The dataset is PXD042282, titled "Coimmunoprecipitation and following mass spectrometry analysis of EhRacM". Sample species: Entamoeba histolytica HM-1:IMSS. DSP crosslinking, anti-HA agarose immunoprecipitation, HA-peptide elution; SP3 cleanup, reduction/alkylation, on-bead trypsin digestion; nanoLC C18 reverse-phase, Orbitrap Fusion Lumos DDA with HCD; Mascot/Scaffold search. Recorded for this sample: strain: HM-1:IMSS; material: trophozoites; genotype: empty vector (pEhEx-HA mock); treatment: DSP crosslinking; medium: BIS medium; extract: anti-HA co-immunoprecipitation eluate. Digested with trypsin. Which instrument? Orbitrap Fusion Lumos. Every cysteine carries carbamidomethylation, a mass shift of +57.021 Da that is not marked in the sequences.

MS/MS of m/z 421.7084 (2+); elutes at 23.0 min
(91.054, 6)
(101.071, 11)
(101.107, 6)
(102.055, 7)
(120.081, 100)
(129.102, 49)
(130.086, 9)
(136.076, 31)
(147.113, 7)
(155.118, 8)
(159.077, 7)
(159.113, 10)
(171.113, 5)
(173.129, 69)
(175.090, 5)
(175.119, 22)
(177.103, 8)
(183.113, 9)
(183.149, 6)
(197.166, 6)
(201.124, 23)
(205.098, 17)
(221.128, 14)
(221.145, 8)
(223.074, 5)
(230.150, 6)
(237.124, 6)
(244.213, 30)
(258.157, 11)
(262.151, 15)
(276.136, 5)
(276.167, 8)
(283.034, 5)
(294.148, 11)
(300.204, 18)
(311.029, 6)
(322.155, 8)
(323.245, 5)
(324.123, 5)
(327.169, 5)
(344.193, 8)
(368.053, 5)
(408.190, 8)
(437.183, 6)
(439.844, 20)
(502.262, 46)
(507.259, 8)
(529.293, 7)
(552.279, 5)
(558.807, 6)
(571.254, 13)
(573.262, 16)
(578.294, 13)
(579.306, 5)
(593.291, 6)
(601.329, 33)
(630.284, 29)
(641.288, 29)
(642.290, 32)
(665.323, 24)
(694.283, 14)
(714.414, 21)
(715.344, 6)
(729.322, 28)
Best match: LSAYNM(ox)K
Certainty: 99%
PTMs: oxidation on M6 | Monoisotopic mass: 841.4004 Da | Precursor error: +2.2 ppm | Intensity explained: 37% | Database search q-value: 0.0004 | Protein's organism: Entamoeba histolytica | Neutral mass: 841.402 Da
Annotated peaks:
147.113: y1+
294.148: y2+
408.190: y3+
571.254: y4+
642.290: y5+
729.322: y6+
201.124: b2+
129.102: y1-H2O+
130.086: y1-NH3+
230.150: y2-CH4SO+
276.136: y2-H2O+
344.193: y3-CH4SO+
507.259: y4-CH4SO+
578.294: y5-CH4SO+
665.323: y6-CH4SO+
183.113: b2-H2O+
173.129: a2+
101.107: imm K
136.076: imm Y